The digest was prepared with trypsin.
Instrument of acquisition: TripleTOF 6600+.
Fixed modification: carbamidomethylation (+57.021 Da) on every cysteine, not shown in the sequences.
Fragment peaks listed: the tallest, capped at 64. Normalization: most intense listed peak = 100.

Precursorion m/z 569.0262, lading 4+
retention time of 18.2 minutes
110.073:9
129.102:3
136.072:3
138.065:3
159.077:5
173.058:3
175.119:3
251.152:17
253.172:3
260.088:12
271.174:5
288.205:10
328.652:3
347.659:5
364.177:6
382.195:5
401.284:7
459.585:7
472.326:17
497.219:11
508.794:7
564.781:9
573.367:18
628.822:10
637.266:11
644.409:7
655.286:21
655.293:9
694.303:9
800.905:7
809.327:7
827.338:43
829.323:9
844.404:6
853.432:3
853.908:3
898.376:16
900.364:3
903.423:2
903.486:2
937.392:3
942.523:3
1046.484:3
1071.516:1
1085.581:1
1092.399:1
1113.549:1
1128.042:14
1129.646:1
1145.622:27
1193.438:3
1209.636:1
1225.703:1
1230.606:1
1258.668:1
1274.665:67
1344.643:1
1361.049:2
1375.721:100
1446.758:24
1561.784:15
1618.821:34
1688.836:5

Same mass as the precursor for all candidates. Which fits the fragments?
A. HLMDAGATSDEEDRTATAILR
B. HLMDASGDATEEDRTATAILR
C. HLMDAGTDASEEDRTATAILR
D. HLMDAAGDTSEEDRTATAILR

It is B, HLMDASGDATEEDRTATAILR. Matched b and y ion counts: 13 for A, 20 for B, 13 for C and 13 for D.

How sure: firm, 99%
Ion assignments: 110.073 (imm. H) | 159.077 (internal-AS) | 173.058 (internal-GD) | 175.119 (y1) | 251.152 (b2) | 260.088 (internal-SGD) | 271.174 (y2-NH3) | 288.205 (y2) | 347.659 (b7-H2O^2) | 364.177 (b3-H2O) | 382.195 (b3) | 401.284 (y3) | 472.326 (y4) | 497.219 (b4) | 508.794 (y9^2) | 564.781 (precursor-NH3^4) | 573.367 (y5) | 628.822 (y11-H2O^2) | 637.266 (b6-H2O) | 644.409 (y6) | 655.286 (b6) | 694.303 (b7-H2O) | 800.905 (y15-H2O^2) | 809.327 (b8-H2O) | 827.338 (b8) | 844.404 (y16-H2O^2) | 853.432 (y16^2) | 898.376 (b9) | 1145.622 (y10) | 1274.665 (y11) | 1375.721 (y12) | 1446.758 (y13) | 1561.784 (y14) | 1618.821 (y15) | 1688.836 (y16-NH3)